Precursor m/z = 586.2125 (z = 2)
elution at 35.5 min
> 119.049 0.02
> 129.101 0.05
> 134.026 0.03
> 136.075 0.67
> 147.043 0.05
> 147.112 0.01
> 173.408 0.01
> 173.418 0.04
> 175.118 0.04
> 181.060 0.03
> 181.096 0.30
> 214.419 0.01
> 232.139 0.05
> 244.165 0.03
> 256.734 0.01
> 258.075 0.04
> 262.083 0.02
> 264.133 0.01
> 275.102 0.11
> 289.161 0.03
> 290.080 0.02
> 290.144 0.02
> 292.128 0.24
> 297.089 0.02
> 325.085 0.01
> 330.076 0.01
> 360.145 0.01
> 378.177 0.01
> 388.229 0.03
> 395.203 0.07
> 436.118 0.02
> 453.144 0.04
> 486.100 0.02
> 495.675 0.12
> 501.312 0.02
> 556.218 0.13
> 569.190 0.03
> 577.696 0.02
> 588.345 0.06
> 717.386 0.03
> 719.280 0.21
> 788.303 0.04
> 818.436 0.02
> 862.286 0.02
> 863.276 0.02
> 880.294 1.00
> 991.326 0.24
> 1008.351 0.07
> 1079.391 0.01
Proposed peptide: YQC[Carboxymethyl]YC[Carboxymethyl]YGR 99%
Monoisotopic mass: 1170.4110 Da; Mass error: -0.5 ppm; Bond coverage: 7 of 7; Protein match: Fibronectin (FN1, P02751); Residues: 585-592
Fragment matches:
  136.075 immonium Y
  175.118 y1
  232.139 y2
  262.083 internal-QC[Carboxymethyl]-CO
  264.133 a2
  275.102 b2-NH3
  290.080 internal-QC[Carboxymethyl]
  292.128 b2
  297.089 internal-C[Carboxymethyl]Y-CO
  325.085 internal-C[Carboxymethyl]Y
  360.145 y5^2
  378.177 y3-NH3
  395.203 y3
  436.118 b3-NH3
  453.144 b3
  486.100 internal-C[Carboxymethyl]YC[Carboxymethyl]
  556.218 y4
  577.696 p-NH3^2
  719.280 y5
  863.276 y6-NH3
  880.294 y6
  991.326 y7-NH3
  1008.351 y7

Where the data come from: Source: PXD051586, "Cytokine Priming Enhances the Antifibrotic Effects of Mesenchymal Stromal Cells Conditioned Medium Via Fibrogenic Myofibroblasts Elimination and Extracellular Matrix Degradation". Species of origin: Homo sapiens. The protein sample was treated with trypsin for digestion. The instrument in this experiment was Orbitrap Fusion.